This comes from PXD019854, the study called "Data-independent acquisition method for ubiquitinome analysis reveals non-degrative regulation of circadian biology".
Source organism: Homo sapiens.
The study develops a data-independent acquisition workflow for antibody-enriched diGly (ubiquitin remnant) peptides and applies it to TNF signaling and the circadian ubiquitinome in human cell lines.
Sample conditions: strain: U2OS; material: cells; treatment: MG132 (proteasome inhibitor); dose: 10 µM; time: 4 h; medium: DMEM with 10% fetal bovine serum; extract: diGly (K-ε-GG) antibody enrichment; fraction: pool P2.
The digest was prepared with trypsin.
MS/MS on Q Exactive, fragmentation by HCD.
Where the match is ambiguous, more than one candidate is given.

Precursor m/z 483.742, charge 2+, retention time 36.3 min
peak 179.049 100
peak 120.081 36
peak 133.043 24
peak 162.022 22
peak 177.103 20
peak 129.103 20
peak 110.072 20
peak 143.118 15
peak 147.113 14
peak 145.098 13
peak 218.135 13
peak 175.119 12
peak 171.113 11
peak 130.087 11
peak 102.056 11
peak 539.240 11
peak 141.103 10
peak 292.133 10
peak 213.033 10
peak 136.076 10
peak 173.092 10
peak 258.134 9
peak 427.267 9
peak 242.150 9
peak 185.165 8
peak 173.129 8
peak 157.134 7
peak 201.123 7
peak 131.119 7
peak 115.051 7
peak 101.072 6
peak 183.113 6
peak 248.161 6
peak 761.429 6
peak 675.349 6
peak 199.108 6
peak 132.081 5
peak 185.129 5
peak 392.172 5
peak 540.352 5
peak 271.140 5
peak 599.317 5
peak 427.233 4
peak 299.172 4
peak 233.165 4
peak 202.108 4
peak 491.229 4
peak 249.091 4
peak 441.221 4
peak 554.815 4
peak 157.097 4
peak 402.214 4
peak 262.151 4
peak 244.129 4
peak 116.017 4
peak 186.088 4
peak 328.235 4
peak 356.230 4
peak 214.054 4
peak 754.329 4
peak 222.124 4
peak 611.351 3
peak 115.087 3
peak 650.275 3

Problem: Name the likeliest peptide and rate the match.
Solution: TM[Oxidation]K[GG]IAIC[Carbamidomethyl]
Confidence in the match: 0.98

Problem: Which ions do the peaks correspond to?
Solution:
179.049  y1
133.043  imm C(cam)
292.133  y2
675.349  b5
427.233  b3-CH4SO
491.229  b3
249.091  b2
611.351  b5-CH4SO

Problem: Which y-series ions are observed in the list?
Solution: y1 and y2.

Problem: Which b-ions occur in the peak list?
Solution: b2, b3 and b5.

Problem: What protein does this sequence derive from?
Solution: Tyrosine-protein kinase receptor UFO (AXL, P30530), residues 568 to 574.

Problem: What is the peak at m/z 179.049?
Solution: At m/z 179.049 the ion is y1, which denotes the last residue (C), charge 1+.